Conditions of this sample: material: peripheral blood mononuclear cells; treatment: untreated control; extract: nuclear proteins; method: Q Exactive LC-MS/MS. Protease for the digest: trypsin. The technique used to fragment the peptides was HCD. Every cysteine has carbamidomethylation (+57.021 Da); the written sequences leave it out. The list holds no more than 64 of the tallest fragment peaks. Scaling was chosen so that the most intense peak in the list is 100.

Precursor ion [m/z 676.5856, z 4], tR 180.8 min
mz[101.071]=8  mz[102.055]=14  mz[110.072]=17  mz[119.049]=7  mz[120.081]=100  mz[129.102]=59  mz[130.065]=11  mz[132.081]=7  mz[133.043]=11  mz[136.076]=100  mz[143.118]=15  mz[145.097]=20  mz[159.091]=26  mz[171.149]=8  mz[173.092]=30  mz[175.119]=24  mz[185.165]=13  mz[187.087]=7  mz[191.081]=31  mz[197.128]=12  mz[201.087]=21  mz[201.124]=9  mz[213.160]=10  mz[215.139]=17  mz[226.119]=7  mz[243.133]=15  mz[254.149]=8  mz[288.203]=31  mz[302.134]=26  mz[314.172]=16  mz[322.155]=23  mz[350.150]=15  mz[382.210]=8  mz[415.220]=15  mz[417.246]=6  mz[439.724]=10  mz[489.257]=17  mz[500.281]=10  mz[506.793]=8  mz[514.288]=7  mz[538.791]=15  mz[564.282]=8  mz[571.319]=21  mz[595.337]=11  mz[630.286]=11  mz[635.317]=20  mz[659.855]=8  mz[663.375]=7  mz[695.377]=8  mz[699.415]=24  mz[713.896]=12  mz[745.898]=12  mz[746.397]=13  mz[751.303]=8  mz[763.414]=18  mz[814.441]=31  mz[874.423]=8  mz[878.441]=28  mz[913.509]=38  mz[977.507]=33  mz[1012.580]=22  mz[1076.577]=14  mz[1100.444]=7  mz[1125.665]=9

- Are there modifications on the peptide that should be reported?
  Yes: oxidation on M19.

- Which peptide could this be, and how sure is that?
  YWKEECFGLTAELVVDKAM[Oxidation]ELR, probability 99%

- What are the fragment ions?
  102.055 = Imm-E, 120.081 = Imm-F, 133.043 = Imm-C(cam), 136.076 = Imm-Y, 145.097 = int. TA-CO, 159.091 = Imm-W, 173.092 = int. TA, 175.119 = y1+, 185.165 = int. LV-CO, 197.128 = int. LT-H2O, 201.087 = int. AE, 213.160 = int. LV, 215.139 = int. LT, 243.133 = int. EL, 288.203 = y2+, 302.134 = int. TAE, 314.172 = int. AEL, 322.155 = a2+, 350.150 = b2+, 382.210 = y6++, 415.220 = int. LTAE, 417.246 = y3+, 439.724 = y7++, 489.257 = y8++, 500.281 = y4-CH4SO+, 506.793 = y9-CH4SO++, 538.791 = y9++, 564.282 = y4+, 571.319 = y5-CH4SO+, 595.337 = y10++, 635.317 = y5+, 659.855 = y11++, 663.375 = y12-CH4SO++, 695.377 = y12++, 699.415 = y6-CH4SO+, 713.896 = y13-CH4SO++, 745.898 = y13++, 746.397 = y13++ isotope, 763.414 = y6+, 814.441 = y7-CH4SO+, 878.441 = y7+, 913.509 = y8-CH4SO+, 977.507 = y8+, 1012.580 = y9-CH4SO+, 1076.577 = y9+, 1100.444 = b8+, 1125.665 = y10-CH4SO+

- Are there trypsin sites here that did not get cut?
  2 altogether: after K3 and K17.

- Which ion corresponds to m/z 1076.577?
  The m/z 1076.577 peak is y9+, meaning the last 9 residues (VVDKAMELR), charge 1+.

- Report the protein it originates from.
  Pre-mRNA-splicing factor 38A (PRPF38A, Q8NAV1), residues 34 to 55.

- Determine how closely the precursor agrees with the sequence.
  The m/z should be 676.5844 in theory, so the error is +1.8 ppm.